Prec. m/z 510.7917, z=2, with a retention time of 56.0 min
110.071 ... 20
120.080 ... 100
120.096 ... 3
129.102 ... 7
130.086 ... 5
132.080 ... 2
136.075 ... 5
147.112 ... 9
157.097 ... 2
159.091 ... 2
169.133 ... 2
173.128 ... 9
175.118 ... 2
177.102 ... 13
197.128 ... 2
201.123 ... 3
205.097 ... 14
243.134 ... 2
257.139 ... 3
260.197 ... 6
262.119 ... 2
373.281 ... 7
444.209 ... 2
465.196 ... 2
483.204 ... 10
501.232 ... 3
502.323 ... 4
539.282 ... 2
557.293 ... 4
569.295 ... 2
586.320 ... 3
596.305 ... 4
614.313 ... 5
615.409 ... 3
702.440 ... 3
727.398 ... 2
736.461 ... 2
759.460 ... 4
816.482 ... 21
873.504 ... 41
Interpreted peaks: 120.08 = F immonium | 873.50 = y9 | 816.48 = y8 | 205.10 = b2 | 177.10 = a2 | 147.11 = y1 | 173.13 = internal-SL-28 | 129.10 = y1-18 | 373.28 = y3 | 260.20 = y2 | 130.09 = y1-17 | 759.46 = y7 | 502.32 = y4 | 201.12 = internal-SL | 615.41 = y5 | 702.44 = y6 | 243.13 = internal-LE | 262.12 = b3
Best match: FGGGSLELLK
Est. probability: 99%
PTMs: none; Intensity explained: 75%; Protein: Trifunctional enzyme subunit alpha, mitochondrial (HADHA, A0A6J2FJ05); Position in protein: 611-620; Taxon: Zalophus californianus; Precursor neutral mass: 1019.569 Da

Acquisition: Derived from Zalophus californianus. Experimental condition: material: cerebrospinal fluid; setting: stranded animals in rehabilitation, collected post-mortem. The protease here was trypsin. Which instrument? Orbitrap Fusion Lumos.